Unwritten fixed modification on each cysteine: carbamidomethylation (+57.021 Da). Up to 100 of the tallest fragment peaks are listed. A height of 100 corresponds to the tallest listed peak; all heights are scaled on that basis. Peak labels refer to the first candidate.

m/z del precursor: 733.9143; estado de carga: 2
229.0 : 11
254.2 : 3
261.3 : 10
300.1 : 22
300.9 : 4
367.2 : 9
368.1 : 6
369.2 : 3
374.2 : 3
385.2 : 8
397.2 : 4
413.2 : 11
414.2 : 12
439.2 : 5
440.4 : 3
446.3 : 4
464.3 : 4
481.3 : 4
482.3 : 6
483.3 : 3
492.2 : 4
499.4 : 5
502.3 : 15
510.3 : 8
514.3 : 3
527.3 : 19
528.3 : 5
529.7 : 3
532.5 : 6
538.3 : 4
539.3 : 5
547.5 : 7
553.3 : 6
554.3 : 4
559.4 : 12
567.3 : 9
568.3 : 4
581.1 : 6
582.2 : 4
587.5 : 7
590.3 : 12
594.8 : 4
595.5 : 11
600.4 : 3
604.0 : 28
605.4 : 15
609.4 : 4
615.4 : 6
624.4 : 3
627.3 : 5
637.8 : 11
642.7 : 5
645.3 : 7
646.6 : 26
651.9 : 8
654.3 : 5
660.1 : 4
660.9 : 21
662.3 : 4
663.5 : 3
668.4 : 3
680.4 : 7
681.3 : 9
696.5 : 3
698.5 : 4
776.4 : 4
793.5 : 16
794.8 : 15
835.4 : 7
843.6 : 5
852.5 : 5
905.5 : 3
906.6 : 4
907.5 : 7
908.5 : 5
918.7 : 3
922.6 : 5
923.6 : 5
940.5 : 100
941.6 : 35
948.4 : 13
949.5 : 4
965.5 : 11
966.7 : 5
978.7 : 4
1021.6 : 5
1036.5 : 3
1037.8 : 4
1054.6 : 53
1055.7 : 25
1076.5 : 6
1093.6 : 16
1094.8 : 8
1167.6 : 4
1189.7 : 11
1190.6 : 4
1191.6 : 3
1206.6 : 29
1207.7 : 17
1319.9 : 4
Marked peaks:
  229.0 b2
  261.3 y2
  300.1 b3
  374.2 y3
  385.2 a4
  413.2 b4
  502.3 y4
  510.3 b5-NH3
  527.3 b5
  528.3 b5 13C
  604.0 b11^2
  615.4 y5
  624.4 b6
  835.4 b8-NH3
  852.5 b8
  940.5 y8
  941.6 y8 13C
  948.4 b9-NH3
  949.5 b9-NH3 13C
  965.5 b9
  966.7 b9 13C
  1036.5 y9-H2O
  1054.6 y9
  1055.7 y9 13C
  1076.5 b10-NH3
  1093.6 b10
  1167.6 y10
  1189.7 b11-NH3
  1190.6 b11-NH3 13C
  1206.6 b11
  1207.7 b11 13C
Plausible peptides: {"LDAINPNNLKILE": 0.99}
PTMs: none
Elemental formula: C65H111N17O21
Backbone bonds with an ion: 9 of 12
Source protein: Uncharacterized N-acetyltransferase C663.13c (SPCC663.13c, O74519)
Protein positions: 4-16
Organism: Schizosaccharomyces pombe

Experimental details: Material from Schizosaccharomyces pombe OY26 was analysed. Recorded for this sample: strain: oy26; material: whole cell lysate; extract: in-gel digest with GluC. The protease here was Glu-C. Instrument: LTQ Orbitrap Elite, CID. Fragments were measured at unit resolution, so match them within 0.5 m/z.